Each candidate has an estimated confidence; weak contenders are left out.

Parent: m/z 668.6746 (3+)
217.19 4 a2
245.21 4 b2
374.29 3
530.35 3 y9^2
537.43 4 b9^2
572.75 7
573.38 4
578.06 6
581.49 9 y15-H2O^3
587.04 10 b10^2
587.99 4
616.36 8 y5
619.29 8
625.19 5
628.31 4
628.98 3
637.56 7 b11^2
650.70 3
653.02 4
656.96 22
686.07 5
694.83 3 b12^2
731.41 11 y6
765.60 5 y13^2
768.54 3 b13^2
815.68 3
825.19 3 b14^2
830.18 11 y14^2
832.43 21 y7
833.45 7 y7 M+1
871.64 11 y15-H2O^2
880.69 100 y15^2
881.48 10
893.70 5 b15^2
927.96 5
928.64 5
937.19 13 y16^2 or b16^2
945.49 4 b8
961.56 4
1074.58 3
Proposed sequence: MLTENQIDKVTDFIHSL 0.99
Bond coverage: 11 of 16 | Residues the ladder does not order: M1-L2, N5-D8, S16-L17

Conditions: Organisms in this study: Bathymodiolus thermophilus and Bathymodiolus azoricus. Sample conditions: material: gill tissue. Enzymatic digestion was performed using trypsin. The fragment scans are low resolution (about ±0.5 m/z).